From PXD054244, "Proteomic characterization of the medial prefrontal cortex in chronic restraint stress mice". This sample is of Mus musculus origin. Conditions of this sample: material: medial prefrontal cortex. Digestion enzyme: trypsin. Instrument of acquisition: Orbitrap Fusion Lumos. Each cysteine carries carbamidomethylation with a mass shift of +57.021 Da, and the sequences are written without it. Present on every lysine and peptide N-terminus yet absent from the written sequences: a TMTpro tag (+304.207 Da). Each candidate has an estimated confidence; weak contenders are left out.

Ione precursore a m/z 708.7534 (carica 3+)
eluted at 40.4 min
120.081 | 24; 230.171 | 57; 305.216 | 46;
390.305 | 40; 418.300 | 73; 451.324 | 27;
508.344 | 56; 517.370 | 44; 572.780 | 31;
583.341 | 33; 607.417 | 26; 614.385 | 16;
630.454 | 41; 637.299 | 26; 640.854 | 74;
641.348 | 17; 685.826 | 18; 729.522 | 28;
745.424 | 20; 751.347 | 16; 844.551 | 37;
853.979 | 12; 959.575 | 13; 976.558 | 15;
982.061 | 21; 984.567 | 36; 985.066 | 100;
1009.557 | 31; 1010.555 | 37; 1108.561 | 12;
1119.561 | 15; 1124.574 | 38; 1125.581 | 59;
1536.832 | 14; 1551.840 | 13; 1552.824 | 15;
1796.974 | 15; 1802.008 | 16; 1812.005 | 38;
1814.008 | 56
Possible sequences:
* IVLVDDRECLVGK | 99%
Mass error: +5.4 ppm | Share of listed intensity explained: 42% | Protein match: Phosphoribosylformylglycinamidine synthase (Pfas, Q5SUR0) | Protein positions: 598-610 | Protein's organism: Mus musculus
Marked peaks:
  305.216 intact tag
  390.305 a1+
  418.300 b1+
  451.324 y1+
  508.344 y2+
  517.370 b2+
  583.341 y7++
  607.417 y3+
  630.454 b3+
  640.854 y8++
  729.522 b4+
  844.551 b5+
  853.979 y12++
  959.575 b6+